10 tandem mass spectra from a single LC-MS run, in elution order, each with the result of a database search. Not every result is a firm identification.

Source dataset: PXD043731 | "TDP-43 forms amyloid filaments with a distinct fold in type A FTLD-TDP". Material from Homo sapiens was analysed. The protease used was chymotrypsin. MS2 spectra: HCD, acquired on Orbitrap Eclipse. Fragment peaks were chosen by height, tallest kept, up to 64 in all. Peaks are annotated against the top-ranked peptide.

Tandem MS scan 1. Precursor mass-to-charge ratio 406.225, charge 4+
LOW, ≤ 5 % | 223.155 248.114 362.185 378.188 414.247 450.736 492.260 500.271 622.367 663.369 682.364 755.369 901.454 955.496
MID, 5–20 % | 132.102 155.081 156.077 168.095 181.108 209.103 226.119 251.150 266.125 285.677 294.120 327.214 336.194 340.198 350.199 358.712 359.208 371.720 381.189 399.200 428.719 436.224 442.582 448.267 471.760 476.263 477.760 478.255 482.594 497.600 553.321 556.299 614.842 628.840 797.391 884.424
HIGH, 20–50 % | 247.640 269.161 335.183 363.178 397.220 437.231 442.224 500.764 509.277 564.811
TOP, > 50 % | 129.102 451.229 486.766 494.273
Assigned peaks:
y1: 132.10
y2: 269.16
y3: 340.20
y4: 397.22
y5: 494.27
y5²⁺: 247.64
y6: 622.37
b3: 327.21
b4: 414.25
b5²⁺: 285.68
b6²⁺: 350.20
b8: 901.45
b8²⁺: 451.23
b9²⁺: 500.76
b10²⁺: 564.81
b14³⁺: 497.60
y2-H2O: 251.15
b5-NH3: 553.32
b6-NH3: 682.36
b7-NH3: 797.39
b7-NH3²⁺: 399.20
b8-NH3: 884.42
b8-H2O²⁺: 442.22
b10-NH3²⁺: 556.30
int. PG: 155.08
int. AH-CO: 181.11
int. AH: 209.10
int. PGA: 226.12
int. GAH: 266.13
int. PGAH: 363.18
Likeliest peptide: RAVSREDSVKPGAHL
How sure: almost certain
Calculated mass: 1620.8696 Da
Intensity explained: 52%
Measured neutral mass: 1620.871 Da

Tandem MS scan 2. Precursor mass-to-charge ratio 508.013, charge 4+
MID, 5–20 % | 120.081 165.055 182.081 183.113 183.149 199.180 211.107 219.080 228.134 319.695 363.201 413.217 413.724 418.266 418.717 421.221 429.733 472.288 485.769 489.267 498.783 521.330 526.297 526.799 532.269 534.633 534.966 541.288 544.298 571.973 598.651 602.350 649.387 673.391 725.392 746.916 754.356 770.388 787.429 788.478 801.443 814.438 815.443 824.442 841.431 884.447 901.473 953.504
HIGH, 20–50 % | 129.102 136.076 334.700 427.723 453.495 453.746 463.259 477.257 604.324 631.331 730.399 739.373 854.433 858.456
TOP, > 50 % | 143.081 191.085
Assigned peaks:
y1: 182.08
y5: 631.33
y6: 730.40
y7: 858.46
y7²⁺: 429.73
y14³⁺: 571.97
y15³⁺: 604.32
y15⁴⁺: 453.50
b2: 219.08
y7-NH3: 841.43
y7-NH3²⁺: 421.22
a2: 191.09
int. PIRKDD: 725.39
Imm-Y: 136.08
y15⁴⁺ M+1: 453.75
Likeliest peptide: SMPIRKDDEVQVVRGHY
How sure: highly likely
Calculated mass: 2028.0211 Da
Intensity explained: 36%
Measured neutral mass: 2028.023 Da

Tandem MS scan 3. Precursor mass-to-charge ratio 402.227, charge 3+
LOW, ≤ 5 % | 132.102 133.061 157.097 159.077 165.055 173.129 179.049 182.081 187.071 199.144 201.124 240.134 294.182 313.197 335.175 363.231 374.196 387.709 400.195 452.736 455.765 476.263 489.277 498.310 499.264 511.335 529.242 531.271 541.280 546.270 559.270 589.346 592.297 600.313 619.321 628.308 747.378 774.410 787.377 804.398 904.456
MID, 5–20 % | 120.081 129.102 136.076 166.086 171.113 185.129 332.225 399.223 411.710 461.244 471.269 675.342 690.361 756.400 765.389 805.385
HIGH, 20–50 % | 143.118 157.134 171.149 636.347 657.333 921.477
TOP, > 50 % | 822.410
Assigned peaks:
y1: 166.09
y2: 294.18
y5: 636.35
y6: 765.39
y7: 822.41
y7²⁺: 411.71
y8: 921.48
y8²⁺: 461.24
b2: 185.13
y5-NH3: 619.32
y6-H2O: 747.38
y6-H2O²⁺: 374.20
y7-H2O: 804.40
y7-NH3: 805.39
y8-NH3: 904.46
a2: 157.13
int. VG-CO: 129.10
int. AV-CO: 143.12
int. VG: 157.10
int. GE-CO: 159.08
int. AV: 171.11
int. VV-CO: 171.15
int. GE: 187.07
int. VV: 199.14
int. GEGR: 400.20
int. GREK: 471.27
Imm-F: 120.08
Likeliest peptide: IAVVGEGREKF
How sure: almost certain
Calculated mass: 1203.6612 Da
Intensity explained: 72%
Measured neutral mass: 1203.659 Da

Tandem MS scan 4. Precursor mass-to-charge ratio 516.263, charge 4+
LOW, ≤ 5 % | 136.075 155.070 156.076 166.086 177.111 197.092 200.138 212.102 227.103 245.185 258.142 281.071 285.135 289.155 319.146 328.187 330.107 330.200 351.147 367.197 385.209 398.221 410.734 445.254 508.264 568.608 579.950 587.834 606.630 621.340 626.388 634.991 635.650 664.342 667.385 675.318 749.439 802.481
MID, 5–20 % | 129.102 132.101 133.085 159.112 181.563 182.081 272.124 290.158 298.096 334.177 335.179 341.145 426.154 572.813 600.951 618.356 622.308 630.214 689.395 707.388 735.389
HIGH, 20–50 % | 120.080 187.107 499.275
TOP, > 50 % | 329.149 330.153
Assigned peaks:
y1: 132.10
y2: 245.19
y11²⁺: 667.39
y11³⁺: 445.25
b2: 298.10
b3: 426.15
b5: 630.21
b11²⁺: 675.32
b14³⁺: 568.61
b15³⁺: 606.63
Likeliest peptide: C[Carbamidomethyl]HQM[Oxidation]GVVHRDLKPENLL
How sure: highly likely
Calculated mass: 2061.0248 Da
Intensity explained: 9%
Measured neutral mass: 2061.023 Da

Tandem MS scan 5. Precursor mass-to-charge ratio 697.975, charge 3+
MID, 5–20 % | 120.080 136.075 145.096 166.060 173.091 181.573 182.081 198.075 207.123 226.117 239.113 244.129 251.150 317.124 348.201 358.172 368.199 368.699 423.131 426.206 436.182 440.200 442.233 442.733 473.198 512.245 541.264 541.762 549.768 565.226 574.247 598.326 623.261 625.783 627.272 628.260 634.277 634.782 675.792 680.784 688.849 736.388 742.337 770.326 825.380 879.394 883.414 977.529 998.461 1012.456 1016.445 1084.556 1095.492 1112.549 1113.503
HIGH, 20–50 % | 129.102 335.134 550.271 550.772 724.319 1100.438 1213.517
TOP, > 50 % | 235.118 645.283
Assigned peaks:
y1: 182.08
y2: 335.13
y3: 436.18
y4: 565.23
y6: 825.38
y8: 1100.44
y9: 1213.52
y10²⁺: 675.79
y11²⁺: 724.32
b2: 173.09
b6: 645.28
b7: 742.34
b8: 879.39
b8²⁺: 440.20
b11²⁺: 634.28
y2-H2O: 317.12
b5-H2O: 512.25
b6-H2O: 627.27
b6-NH3: 628.26
a2: 145.10
int. PHL: 348.20
int. DKN: 358.17
int. C[Carbamidomethyl]DF: 423.13
int. DKND: 473.20
int. PHLC[Carbamidomethyl]D: 623.26
int. PHLC[Carbamidomethyl]DF: 770.33
Imm-F: 120.08
Imm-Y: 136.08
b11²⁺ M+1: 634.78
Likeliest peptide: ATDKNDPHLC[Carbamidomethyl]DFIETH[Oxidation]Y
How sure: more likely than not
Measured neutral mass: 2090.903 Da

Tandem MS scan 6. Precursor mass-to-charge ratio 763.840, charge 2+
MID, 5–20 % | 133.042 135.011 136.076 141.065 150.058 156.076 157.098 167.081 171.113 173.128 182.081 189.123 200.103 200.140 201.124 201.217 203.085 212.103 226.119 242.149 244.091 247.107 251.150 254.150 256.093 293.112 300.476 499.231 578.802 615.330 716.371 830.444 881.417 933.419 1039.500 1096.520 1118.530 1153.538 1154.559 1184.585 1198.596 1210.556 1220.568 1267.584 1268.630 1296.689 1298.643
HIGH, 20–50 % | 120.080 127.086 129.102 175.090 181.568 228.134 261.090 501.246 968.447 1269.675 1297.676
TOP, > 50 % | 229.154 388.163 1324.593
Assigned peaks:
y1: 150.06
y7: 881.42
y8: 968.45
y9: 1039.50
y10: 1096.52
y11: 1153.54
y12: 1210.56
y13: 1267.58
y14: 1324.59
b2: 203.09
y2-H2O: 261.09
a2: 175.09
Imm-F: 120.08
Likeliest peptide: AMGGGGGASFDRAIEM
How sure: almost certain
Calculated mass: 1525.6653 Da
Intensity explained: 26%
Measured neutral mass: 1525.665 Da

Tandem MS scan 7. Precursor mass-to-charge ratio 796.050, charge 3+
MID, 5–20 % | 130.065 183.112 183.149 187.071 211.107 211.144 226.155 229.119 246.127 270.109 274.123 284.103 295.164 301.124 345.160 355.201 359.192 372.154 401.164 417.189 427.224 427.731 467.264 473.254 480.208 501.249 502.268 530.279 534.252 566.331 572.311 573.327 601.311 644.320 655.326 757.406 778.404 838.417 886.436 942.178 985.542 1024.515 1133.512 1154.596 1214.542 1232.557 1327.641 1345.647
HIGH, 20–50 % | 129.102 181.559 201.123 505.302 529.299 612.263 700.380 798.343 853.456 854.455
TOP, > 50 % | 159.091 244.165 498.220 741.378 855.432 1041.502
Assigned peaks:
y2: 244.17
y3: 359.19
y5: 529.30
y6: 644.32
y7: 741.38
y8: 855.43
y9: 1041.50
y10: 1154.60
b4: 417.19
b5: 530.28
b6: 601.31
b7: 700.38
b8: 757.41
b9: 886.44
b13: 1232.56
b14: 1345.65
y1-H2O: 129.10
y2-H2O: 226.16
b13-H2O: 1214.54
b14-H2O: 1327.64
int. SI-H2O: 183.11
int. GE: 187.07
int. SI: 201.12
int. ID: 229.12
int. C[Carbamidomethyl]I-CO: 246.13
int. PDG: 270.11
int. C[Carbamidomethyl]I: 274.12
int. C[Carbamidomethyl]IA: 345.16
int. DGID: 401.16
int. AKC[Carbamidomethyl]I: 473.25
int. PDGID: 498.22
int. SIWN: 501.25
Imm-W: 159.09
Likeliest peptide: GAKC[Carbamidomethyl]IAVGESDGSIWNPDGIDPK
How sure: almost certain
Calculated mass: 2385.1271 Da
Intensity explained: 69%
Measured neutral mass: 2385.128 Da

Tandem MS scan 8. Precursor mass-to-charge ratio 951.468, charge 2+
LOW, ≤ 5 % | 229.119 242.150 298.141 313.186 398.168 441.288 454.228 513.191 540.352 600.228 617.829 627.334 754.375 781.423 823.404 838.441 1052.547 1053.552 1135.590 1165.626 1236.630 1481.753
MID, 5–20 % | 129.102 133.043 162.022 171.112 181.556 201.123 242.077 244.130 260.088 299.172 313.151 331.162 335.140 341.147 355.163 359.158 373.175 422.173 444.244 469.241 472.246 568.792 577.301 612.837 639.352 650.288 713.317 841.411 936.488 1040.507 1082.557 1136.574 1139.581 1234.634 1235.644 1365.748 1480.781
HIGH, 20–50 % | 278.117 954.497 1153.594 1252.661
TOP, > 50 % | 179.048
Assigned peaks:
y1: 179.05
y2: 278.12
y3: 335.14
y4: 422.17
y6: 650.29
b2: 201.12
b4: 373.18
b7: 713.32
b8: 841.41
b9: 954.50
b10: 1082.56
b11: 1153.59
b11²⁺: 577.30
b12: 1252.66
b13: 1365.75
b14: 1480.78
b3-H2O: 298.14
b4-H2O: 355.16
b8-H2O: 823.40
b9-H2O: 936.49
b9-NH3²⁺: 469.24
b11-H2O: 1135.59
b11-NH3: 1136.57
b11-NH3²⁺: 568.79
b12-NH3: 1235.64
b12-H2O²⁺: 617.83
int. AV: 171.11
int. ID: 229.12
int. SDG-H2O: 242.08
int. IQ: 242.15
int. SGV: 244.13
int. SDG: 260.09
int. QAV: 299.17
int. PNE: 341.15
int. DSGV: 359.16
int. GPNE: 398.17
int. KIQA: 441.29
Imm-C(cam): 133.04
Likeliest peptide: LSDGPNEKIQAVIDSGVC[Carbamidomethyl]
How sure: almost certain
Calculated mass: 1900.9200 Da
Intensity explained: 75%
Measured neutral mass: 1900.921 Da

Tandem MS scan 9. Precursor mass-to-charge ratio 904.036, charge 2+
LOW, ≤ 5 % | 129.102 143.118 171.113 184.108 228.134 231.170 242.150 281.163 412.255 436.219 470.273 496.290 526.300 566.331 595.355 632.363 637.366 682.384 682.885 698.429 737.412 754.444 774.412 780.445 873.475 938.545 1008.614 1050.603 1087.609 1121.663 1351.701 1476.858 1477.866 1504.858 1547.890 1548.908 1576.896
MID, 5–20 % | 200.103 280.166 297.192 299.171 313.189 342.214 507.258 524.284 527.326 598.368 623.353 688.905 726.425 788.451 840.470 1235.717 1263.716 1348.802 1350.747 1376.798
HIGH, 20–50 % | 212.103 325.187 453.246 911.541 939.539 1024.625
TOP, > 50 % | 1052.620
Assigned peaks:
y2: 231.17
y7: 754.44
b5: 527.33
b6: 598.37
b7: 726.43
b9: 840.47
b10: 939.54
b10²⁺: 470.27
b11: 1052.62
b13: 1263.72
b13²⁺: 632.36
b14: 1376.80
b14²⁺: 688.91
b15: 1504.86
b16²⁺: 788.45
y4-H2O: 412.26
y7-NH3: 737.41
b12-H2O²⁺: 566.33
b13-H2O²⁺: 623.35
a7: 698.43
a10: 911.54
a11: 1024.63
a13: 1235.72
a14: 1348.80
a15: 1476.86
int. AV-CO: 143.12
int. AV: 171.11
int. PN-CO: 184.11
int. AQ: 200.10
int. PN: 212.10
int. NI: 228.13
int. IQ: 242.15
int. QAV: 299.17
int. IAQ: 313.19
int. LPN: 325.19
int. PNIQ: 453.25
int. PNIQA: 524.28
a15 M+1: 1477.87
Likeliest peptide: GRVTIAQGGVLPNIQAVL selected as M+1
How sure: almost certain
Calculated mass: 1805.0523 Da
Intensity explained: 83%
Measured neutral mass: 1806.057 Da (M+1 peak)

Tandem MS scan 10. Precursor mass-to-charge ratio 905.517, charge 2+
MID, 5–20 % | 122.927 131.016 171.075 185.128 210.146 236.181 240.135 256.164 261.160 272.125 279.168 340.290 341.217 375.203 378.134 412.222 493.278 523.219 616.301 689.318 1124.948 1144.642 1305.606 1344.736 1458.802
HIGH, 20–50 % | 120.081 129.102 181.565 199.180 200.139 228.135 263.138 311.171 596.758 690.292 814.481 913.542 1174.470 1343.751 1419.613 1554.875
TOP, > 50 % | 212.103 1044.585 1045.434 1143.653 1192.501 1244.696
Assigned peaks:
y8: 814.48
y9: 913.54
y10: 1044.59
y11: 1143.65
y12: 1244.70
y13: 1343.75
y15: 1554.88
b2: 185.13
b3: 256.16
int. VGA: 228.14
int. PNV: 311.17
int. LVGA: 341.22
Likeliest peptide: AIAPNVTVMVGELVGARL
How sure: highly likely
Calculated mass: 1809.0182 Da
Intensity explained: 38%
Measured neutral mass: 1809.019 Da